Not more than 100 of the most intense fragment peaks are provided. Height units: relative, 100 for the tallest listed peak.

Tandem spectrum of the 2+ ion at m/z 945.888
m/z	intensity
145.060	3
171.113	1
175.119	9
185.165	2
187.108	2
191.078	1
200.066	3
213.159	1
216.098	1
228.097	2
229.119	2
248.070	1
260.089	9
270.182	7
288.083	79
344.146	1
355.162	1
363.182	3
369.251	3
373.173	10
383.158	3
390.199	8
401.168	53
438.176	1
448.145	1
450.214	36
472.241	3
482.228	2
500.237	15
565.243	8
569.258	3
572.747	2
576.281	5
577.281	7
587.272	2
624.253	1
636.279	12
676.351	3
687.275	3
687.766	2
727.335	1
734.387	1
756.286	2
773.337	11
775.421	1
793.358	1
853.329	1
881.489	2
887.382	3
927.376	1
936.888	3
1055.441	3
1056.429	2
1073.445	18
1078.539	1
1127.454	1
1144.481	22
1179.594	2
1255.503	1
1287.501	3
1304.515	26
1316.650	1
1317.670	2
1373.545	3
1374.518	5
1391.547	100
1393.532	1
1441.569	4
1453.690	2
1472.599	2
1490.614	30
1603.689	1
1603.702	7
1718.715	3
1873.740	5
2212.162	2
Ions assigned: 175.119 is y1 +R | 363.182 is y3 +GM | 450.214 is y4 +S | 565.243 is y5 +D | 636.279 is y6 +A | 773.337 is y7 +H | 887.382 is y8 +N | 1073.445 is y10 +EG | 1144.481 is y11 +A | 572.747 is y11^2 | 1304.515 is y12 +C(cam) | 1391.547 is y13 +S | 1490.614 is y14 +V | 1603.689 is y15 +L | 1718.715 is y16 +D | 288.083 is b2 +(cam)-DD | 401.168 is b3 +L | 500.237 is b4 +V | 587.272 is b5 +S | 1255.503 is b11 | 1441.569 is b13 +AD | 927.376 is y9-NH3 | 1055.441 is y10-H2O | 1056.429 is y10-NH3 | 1127.454 is y11-NH3 | 1373.545 is y13-H2O | 1374.518 is y13-NH3 | 687.275 is y13-H2O^2 | 687.766 is y13-NH3^2 | 1472.599 is y14-H2O | 383.158 is b3-H2O | 482.228 is b4-H2O | 569.258 is b5-H2O | 756.286 is b14-NH3^2 | 145.060 is a1 | 260.089 is a2 | 373.173 is a3 | 472.241 is a4 | 936.888 is precursor-H2O^2 | 185.165 is int LV-CO | 187.108 is int VS | 213.159 is int LV | 229.119 is int DL | 248.070 is int SC(cam) | 438.176 is int EGNH
Ranking:
  (cam)-DDLVSC(cam)AEGNHADSGMR (likely)
  D(cam)DLVSC(cam)AEGNHADSGMR (unlikely)
  DD(cam)LVSC(cam)AEGNHADSGMR (unlikely)
The doubt is over which residue is modified.
Source protein: DUF2795 domain-containing protein (SRIMR7_08380, A0ABY3YW40)
Location: 23-39

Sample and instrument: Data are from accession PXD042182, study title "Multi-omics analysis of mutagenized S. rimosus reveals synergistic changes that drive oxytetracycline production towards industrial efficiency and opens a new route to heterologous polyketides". The sample was prepared from Streptomyces rimosus subsp. rimosus. Sample conditions: material: cells. The proteins underwent trypsin digestion. The mass spectrometer was Q Exactive HF. Fragment m/z values are singly charged equivalents where a charge could be assigned, and as recorded otherwise.